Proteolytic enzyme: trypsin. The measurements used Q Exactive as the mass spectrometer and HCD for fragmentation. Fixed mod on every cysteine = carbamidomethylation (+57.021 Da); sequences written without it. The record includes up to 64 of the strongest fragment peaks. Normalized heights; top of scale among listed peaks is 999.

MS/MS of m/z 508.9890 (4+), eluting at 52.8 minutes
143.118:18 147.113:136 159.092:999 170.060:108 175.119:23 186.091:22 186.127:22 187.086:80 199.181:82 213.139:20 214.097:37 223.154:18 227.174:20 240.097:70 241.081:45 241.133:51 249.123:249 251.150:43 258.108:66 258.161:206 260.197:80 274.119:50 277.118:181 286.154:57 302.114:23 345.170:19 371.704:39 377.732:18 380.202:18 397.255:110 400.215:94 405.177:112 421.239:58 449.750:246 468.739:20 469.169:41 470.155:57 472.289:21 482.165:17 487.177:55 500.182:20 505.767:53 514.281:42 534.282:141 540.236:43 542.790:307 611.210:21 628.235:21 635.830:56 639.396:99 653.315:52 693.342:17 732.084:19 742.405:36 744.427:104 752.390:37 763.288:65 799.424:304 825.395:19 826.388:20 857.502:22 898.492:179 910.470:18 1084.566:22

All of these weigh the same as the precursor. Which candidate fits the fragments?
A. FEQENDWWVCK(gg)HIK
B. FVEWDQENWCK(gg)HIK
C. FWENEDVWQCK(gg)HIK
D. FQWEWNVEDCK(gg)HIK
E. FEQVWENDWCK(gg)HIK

A
Looking at matched b and y ions, we get 15 for A, 6 for B, 6 for C, 6 for D and 8 for E.

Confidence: secure
Peak identities:
159.092: imm. W
542.790: y7++
799.424: y5+
249.123: a2+
449.750: y6++
258.161: WV-CO internal
277.118: b2+
898.492: y6+
147.113: y1+
405.177: b3+
397.255: y3+
639.396: y4+
400.215: y5++
260.197: y2+
240.097: EQ-H2O internal
258.108: EQ internal
763.288: b6+
286.154: WV internal
635.830: y8++
487.177: QEND internal
653.315: CK(gg)HI internal
274.119: DW-CO internal
540.236: CK(gg)H internal
251.150: HI internal
302.114: DW internal
1084.566: y7+
380.202: K(gg)H internal
223.154: HI-CO internal
693.342: y9++